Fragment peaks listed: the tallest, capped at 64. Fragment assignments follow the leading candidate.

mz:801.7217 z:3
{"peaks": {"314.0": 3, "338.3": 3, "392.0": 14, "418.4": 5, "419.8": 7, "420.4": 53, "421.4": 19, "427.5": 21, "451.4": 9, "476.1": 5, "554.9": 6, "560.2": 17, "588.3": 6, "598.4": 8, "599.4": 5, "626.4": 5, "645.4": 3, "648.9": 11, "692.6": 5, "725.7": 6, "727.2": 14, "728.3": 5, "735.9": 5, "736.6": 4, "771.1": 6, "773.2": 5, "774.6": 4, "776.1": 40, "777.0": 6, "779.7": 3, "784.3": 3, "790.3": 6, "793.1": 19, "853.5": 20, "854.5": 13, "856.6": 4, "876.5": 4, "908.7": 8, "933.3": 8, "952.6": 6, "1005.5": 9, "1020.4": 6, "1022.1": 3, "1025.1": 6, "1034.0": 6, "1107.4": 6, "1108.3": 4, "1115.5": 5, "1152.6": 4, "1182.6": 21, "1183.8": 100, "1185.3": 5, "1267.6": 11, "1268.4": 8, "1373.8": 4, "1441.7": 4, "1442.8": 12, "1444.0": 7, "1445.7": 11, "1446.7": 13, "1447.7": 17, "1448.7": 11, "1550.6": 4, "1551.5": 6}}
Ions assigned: [(338.3, "y2"), (392.0, "b5^2"), (427.5, "b6^2"), (560.2, "b9-18^2 or b9-17^2"), (588.3, "y4"), (598.4, "a3"), (626.4, "b3"), (648.9, "b10^2"), (692.6, "b11^2"), (727.2, "y12^2 or b12-18^2"), (735.9, "b12^2"), (773.2, "y6"), (776.1, "y13^2"), (853.5, "b6"), (854.5, "b6 isotope"), (908.7, "b15^2"), (933.3, "y7"), (1020.4, "y8"), (1107.4, "y9"), (1108.3, "y9 isotope"), (1267.6, "y10"), (1268.4, "y10 isotope"), (1550.6, "y13")]
Proposed peptides:
- (+304.21)-IHAVGAPSVC(+57.02)SSC(+57.02)GQSYYR 99%
Elemental formula: C96[13C]7H160N28[15N]2O32S2; Theoretical neutral mass: 2402.1432 Da; Precursor mass error: +0.0 ppm; Matched intensity: 36%; Protein match: Zinc finger protein 787 (ZNF787, Q6DD87); Position in protein: 338-356; Measured neutral mass: 2402.143 Da

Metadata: The sample is from Homo sapiens. Sample conditions: material: cultured cells; health: pancreatic ductal adenocarcinoma (KRAS mutant); extract: total peptides (global proteome); multiplexed conditions: SCH772984 1 uM vs vehicle (DMSO), 1 h and 24 h; fraction: 8. enzyme=trypsin. Instrument: Orbitrap Fusion Lumos, CID. MS2 resolution: low (0.5 m/z tolerance).